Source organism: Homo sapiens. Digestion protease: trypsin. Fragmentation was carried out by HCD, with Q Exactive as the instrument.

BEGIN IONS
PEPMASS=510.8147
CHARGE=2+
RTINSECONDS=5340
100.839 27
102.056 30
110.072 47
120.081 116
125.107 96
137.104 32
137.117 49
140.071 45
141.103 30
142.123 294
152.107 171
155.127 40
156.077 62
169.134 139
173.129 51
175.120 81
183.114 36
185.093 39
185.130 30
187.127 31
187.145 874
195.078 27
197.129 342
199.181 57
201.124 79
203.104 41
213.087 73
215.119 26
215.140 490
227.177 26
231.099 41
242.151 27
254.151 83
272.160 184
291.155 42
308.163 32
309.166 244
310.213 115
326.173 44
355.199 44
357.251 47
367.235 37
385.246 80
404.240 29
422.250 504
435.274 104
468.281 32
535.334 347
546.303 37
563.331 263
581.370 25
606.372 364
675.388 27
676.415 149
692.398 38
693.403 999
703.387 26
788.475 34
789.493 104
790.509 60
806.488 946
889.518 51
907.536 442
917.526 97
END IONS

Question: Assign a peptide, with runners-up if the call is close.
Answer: LTLSALVDGK[Label:2H(4)], 0.99

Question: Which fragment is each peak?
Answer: 173.129 [int LS-CO], 187.145 [a2], 197.129 [b2-H2O], 201.124 [int LS], 215.140 [b2], 272.160 [int LSA], 310.213 [b3-H2O], 404.240 [y4-H2O], 422.250 [y4], 468.281 [b5-H2O], 535.334 [y5], 581.370 [b6-H2O], 606.372 [y6], 675.388 [y7-H2O], 693.403 [y7], 788.475 [y8-H2O], 806.488 [y8], 889.518 [y9-H2O], 907.536 [y9]

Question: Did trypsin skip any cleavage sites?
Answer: Zero.

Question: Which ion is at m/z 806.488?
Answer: m/z 806.488 represents y8, namely the last 8 residues (LSALVDGK), charge 1+.

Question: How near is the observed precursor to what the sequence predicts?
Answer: Theoretical m/z = 510.8155, thus error = -1.6 ppm.

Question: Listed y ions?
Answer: y4, y5, y6, y7, y8 and y9.